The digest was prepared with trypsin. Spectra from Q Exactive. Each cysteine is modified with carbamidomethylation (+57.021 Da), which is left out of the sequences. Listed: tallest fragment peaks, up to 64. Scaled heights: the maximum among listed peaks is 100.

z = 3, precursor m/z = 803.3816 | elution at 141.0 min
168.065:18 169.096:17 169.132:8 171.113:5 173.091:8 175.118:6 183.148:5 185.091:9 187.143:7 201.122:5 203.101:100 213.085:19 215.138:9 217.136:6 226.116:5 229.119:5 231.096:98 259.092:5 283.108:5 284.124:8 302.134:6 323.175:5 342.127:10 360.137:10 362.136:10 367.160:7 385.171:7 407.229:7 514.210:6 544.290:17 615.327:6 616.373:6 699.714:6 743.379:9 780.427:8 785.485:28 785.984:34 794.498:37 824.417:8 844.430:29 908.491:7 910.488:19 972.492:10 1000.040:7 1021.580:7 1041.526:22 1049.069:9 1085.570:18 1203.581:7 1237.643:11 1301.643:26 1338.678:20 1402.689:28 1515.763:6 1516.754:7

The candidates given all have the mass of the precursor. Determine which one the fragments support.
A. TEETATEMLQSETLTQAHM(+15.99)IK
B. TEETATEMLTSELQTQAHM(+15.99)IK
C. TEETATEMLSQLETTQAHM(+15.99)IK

Candidate B.

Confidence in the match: very high
Ions assigned:
mz,ion
407.229,y_3
544.290,y_4
615.327,y_5
743.379,y_6
844.430,y_7
972.492,y_8
1085.570,y_9
1301.643,y_11
1402.689,y_12
1515.763,y_13
231.096,b_2
360.137,b_3
780.427,y_7-CH4SO
908.491,y_8-CH4SO
1237.643,y_11-CH4SO
213.085,b_2-H2O
342.127,b_3-H2O
514.210,b_5-H2O
203.101,a_2
173.091,TA internal
187.143,LT-CO internal
215.138,LT internal
259.092,EE internal
284.124,ETA-H2O internal
302.134,ETA internal
362.136,TEM internal
1516.754,y_13 isotope